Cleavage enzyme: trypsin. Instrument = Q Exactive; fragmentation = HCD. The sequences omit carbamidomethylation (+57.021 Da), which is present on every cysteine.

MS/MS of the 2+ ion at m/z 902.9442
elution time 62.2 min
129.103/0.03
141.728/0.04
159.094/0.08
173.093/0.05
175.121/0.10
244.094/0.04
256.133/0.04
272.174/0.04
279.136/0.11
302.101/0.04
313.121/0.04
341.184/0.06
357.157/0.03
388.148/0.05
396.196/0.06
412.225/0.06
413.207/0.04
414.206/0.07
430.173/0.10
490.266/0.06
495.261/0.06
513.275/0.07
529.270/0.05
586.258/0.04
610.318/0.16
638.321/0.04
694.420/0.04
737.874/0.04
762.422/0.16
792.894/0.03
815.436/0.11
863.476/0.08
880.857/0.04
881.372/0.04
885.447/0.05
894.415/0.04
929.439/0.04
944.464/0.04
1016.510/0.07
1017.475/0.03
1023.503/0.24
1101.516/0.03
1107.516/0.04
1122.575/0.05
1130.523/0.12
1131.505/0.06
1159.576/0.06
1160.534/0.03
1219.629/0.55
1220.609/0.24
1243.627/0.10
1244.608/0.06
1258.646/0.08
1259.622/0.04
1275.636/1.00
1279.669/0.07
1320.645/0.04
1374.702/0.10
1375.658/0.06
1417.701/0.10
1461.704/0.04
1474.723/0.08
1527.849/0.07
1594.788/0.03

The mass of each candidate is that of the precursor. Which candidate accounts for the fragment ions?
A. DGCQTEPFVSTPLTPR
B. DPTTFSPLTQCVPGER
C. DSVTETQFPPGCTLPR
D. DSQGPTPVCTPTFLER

DSQGPTPVCTPTFLER, choice D.

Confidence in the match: 0.99
Identified fragments: 1219.629: y10, 1023.503: y8, 762.422: y6, 610.318: y10^2, 1417.701: y12, 175.121: y1, 1474.723: y13, 863.476: y7, 388.148: b4, 1122.575: y9, 1320.645: y11, 737.874: y13^2, 256.133: internal-GPT, 894.415: precursor-17^2, 586.258: b6, 313.121: b3-18, 792.894: y14-18^2